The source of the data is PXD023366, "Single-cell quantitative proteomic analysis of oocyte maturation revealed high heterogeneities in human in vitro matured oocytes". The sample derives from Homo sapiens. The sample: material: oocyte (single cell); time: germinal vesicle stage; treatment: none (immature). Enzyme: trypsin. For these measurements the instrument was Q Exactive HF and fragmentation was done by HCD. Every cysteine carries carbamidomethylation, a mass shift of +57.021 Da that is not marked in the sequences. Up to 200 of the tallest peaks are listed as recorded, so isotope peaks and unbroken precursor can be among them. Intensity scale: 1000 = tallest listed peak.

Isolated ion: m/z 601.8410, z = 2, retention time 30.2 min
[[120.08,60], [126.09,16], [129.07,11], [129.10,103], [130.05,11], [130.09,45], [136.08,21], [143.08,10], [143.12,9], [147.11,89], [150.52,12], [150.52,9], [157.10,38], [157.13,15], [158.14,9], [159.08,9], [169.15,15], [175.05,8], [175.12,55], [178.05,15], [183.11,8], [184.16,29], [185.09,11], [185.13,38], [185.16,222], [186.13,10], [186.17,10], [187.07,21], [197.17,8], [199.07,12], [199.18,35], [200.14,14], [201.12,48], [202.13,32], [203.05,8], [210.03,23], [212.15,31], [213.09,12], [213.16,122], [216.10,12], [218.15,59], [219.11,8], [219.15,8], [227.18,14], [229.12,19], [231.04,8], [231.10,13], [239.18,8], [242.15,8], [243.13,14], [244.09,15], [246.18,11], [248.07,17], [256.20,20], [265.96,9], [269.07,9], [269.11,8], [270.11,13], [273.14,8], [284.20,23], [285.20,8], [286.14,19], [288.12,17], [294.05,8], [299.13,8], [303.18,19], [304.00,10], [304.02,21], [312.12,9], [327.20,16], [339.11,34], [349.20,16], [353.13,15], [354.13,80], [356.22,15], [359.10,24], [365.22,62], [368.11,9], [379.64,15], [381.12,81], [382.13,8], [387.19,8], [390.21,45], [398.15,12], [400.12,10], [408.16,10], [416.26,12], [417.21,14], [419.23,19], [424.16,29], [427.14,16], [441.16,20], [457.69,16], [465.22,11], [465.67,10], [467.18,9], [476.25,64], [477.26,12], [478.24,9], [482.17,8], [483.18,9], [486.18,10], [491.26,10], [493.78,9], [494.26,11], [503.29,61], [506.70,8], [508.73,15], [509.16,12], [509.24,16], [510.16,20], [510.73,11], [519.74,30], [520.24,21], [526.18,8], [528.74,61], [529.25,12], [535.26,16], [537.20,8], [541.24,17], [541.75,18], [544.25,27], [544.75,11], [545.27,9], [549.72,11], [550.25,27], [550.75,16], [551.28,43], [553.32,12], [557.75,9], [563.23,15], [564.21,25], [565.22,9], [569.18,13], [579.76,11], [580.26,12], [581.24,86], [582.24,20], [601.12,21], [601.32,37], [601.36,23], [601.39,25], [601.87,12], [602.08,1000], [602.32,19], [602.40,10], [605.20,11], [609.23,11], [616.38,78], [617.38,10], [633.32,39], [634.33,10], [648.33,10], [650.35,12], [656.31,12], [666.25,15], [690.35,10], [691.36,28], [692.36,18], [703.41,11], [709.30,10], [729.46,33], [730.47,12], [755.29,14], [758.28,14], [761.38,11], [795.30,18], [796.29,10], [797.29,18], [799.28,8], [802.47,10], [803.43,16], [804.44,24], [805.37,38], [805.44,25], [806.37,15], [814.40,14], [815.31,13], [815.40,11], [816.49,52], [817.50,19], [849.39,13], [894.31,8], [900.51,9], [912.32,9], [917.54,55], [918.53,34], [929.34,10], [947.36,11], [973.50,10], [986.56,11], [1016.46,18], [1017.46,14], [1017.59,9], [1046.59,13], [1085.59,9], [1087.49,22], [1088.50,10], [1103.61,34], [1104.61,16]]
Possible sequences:
  VGETSLLLSQR	high
PTMs: none | Calculated mass: 1201.6667 Da | Mass error: +0.7 ppm | Intensity explained: 13% | Backbone bonds with an ion: 10 of 10 | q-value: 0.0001 | From protein: Centrosome-associated protein CEP250 (CEP250, Q9BV73) | Residues: 1766-1776 | Species: Homo sapiens
Matched peaks: 175.12 = y1, 303.18 = y2, 390.21 = y3, 503.29 = y4, 616.38 = y5, 729.46 = y6, 816.49 = y7, 917.54 = y8, 1046.59 = y9, 1103.61 = y10, 157.10 = b2, 286.14 = b3, 387.19 = b4, 900.51 = b9, 1085.59 = y10-H2O, 129.10 = a2, 617.38 = y5 iso1, 730.47 = y6 iso1, 817.50 = y7 iso1, 1104.61 = y10 iso1